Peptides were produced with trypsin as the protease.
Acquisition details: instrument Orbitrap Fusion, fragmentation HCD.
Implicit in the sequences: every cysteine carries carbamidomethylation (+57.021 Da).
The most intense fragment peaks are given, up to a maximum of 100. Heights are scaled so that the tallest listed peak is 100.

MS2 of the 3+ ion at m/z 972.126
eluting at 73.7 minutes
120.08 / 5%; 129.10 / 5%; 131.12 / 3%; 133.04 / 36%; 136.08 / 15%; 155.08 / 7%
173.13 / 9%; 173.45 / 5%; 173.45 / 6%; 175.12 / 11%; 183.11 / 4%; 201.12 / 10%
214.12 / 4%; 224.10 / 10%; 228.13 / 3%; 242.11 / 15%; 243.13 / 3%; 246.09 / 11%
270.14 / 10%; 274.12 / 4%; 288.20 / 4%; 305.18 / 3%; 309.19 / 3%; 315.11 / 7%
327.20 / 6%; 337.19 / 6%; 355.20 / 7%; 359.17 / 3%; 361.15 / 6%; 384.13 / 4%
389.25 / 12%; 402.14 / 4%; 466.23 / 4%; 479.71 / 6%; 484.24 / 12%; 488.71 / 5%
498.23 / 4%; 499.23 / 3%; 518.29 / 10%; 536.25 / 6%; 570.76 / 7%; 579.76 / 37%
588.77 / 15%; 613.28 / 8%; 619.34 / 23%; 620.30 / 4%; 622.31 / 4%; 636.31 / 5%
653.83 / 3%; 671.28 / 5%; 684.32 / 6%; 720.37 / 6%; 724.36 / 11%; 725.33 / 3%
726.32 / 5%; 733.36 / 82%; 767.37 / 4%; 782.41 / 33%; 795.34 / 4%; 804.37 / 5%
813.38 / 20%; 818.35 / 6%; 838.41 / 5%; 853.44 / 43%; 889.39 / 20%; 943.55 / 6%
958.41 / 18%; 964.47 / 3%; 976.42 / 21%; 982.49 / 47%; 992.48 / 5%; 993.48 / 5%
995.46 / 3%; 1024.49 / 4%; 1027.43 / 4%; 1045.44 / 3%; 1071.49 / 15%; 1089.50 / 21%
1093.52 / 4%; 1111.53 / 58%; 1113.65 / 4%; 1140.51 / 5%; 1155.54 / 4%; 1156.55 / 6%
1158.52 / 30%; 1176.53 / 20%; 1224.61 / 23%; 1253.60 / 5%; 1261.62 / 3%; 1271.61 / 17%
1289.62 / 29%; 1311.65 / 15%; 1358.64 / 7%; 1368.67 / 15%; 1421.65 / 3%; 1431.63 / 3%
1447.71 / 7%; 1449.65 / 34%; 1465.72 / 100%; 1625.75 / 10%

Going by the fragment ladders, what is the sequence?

Neutral mass 2913.356 Da (precursor m/z 972.126, 3+).

y series from the C-terminal end, starting value H2O + H+ (19.018):
y1 175.12: +156.10 = R
y2 288.20: +113.08 = L/I
y3 389.25: +101.05 = T
y4 518.29: +129.04 = E
y5 619.34: +101.05 = T
y6 782.41: +163.07 = Y
y7 853.44: +71.03 = A
y8 982.49: +129.05 = E
y9 1111.53: +129.04 = E
y10 1224.61: +113.08 = L/I
y11 1311.65: +87.04 = S
y12 1368.67: +57.02 = G
y13 1465.72: +97.05 = P
y14 1625.75: +160.03 = C(+57.02)
What remains between the final y ion and the whole peptide (MH+)? 1288.61 = an unresolved gap

b series, N-terminal end first, starting from the mass of a proton (1.007):
b? 499.23: +498.22 = an unresolved gap
b? 671.28: +172.05 = perhaps D + G (order unknown)
b? 818.35: +147.07 = F
b? 889.39: +71.04 = A
b? 976.42: +87.03 = S
b? 1089.50: +113.08 = L/I
b? 1176.53: +87.03 = S
b? 1289.62: +113.09 = L/I
b? 1449.65: +160.03 = C(+57.02)

Putting the steps together: <498.22><172.05>FASLSLCPGSLEEAYTETLR. This is not a full sequence. L = Leu or Ile.

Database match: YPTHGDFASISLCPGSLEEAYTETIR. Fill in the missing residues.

Gap 498.22 -> YPTH (498.223)
Gap 172.05 -> GD (172.048)
Peptide mass: 2913.349 Da (calculated).

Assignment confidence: very strong
Assignments: 175.12 y(1), 288.20 y(2), 389.25 y(3), 518.29 y(4), 619.34 y(5), 782.41 y(6), 853.44 y(7), 982.49 y(8), 1111.53 y(9), 1224.61 y(10), 1311.65 y(11), 1368.67 y(12), 1465.72 y(13), 733.36 y(13)++, 1625.75 y(14), 813.38 y(14)++, 499.23 b(4), 671.28 b(6), 818.35 b(7), 889.39 b(8), 976.42 b(9), 488.71 b(9)++, 1089.50 b(10), 1176.53 b(11), 588.77 b(11)++, 1289.62 b(12), 1449.65 b(13), 725.33 b(13)++, 964.47 y(8)-H2O, 1093.52 y(9)-H2O, 1447.71 y(13)-H2O, 724.36 y(13)-H2O++, 804.37 y(14)-H2O++, 958.41 b(9)-H2O, 479.71 b(9)-H2O++, 1071.49 b(10)-H2O, 536.25 b(10)-H2O++, 1158.52 b(11)-H2O, 579.76 b(11)-H2O++, 1271.61 b(12)-H2O, 636.31 b(12)-H2O++, 1431.63 b(13)-H2O, 1261.62 a(12), 1421.65 a(13), 155.08 internal-PG, 173.13 internal-SI-CO, 183.11 internal-SI-H2O, 201.12 internal-SI, 224.10 internal-PGS-H2O, 242.11 internal-PGS, 243.13 internal-LE, 274.12 internal-LC, 315.11 internal-CPG, 355.20 internal-PGSL, 361.15 internal-SLC, 402.14 internal-CPGS, 484.24 internal-PGSLE, 613.28 internal-PGSLEE, 120.08 immonium F, 133.04 immonium C(cam), 136.08 immonium Y